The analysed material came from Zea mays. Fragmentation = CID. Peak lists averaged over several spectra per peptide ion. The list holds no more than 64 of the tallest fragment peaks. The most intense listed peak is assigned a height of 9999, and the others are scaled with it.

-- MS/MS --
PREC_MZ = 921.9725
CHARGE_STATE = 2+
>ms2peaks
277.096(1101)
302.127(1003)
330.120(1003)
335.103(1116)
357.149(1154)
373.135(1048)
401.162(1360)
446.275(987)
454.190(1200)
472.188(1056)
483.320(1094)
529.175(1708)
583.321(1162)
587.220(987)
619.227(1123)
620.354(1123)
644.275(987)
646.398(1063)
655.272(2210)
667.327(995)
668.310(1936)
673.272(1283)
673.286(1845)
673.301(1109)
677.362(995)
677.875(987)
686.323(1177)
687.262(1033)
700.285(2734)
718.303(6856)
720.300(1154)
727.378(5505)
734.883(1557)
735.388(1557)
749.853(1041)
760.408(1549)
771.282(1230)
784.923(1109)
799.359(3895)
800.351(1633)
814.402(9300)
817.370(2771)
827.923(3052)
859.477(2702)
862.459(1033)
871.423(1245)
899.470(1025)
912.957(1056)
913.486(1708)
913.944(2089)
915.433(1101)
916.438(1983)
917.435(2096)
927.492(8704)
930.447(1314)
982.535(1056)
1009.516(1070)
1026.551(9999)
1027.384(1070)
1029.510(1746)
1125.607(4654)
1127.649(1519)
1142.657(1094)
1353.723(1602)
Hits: {"GMSVDDLVVLSGSHTIGR": "secure, 99%"}
PTMs: none
Intensity explained: 64%
Order not fixed by the main ion series: G1-M2, S3-V4, D6-L7, G12-S13, I16-R18
What each peak is:
1026.551	y10
814.402	y8
927.492	y9
718.303	b7
727.378	y7
1125.607	y11
799.359	b8-H2O
827.923	y16^2+
817.370	b8
700.285	b7-H2O
917.435	b9 iso1
916.438	b9
1029.510	b10
800.351	b8-H2O iso1
1353.723	y13
734.883	y14^2+
735.388	y14^2+ iso1
583.321	y5
357.149	b4-H2O
1009.516	y10-NH3
472.188	b5-H2O
912.957	p-H2O^2+
749.853	b15^2+
302.127	internal-SVD
330.120	internal-VDD
677.362	y13^2+
446.275	y4
587.220	b6-H2O
677.875	y13^2+ iso1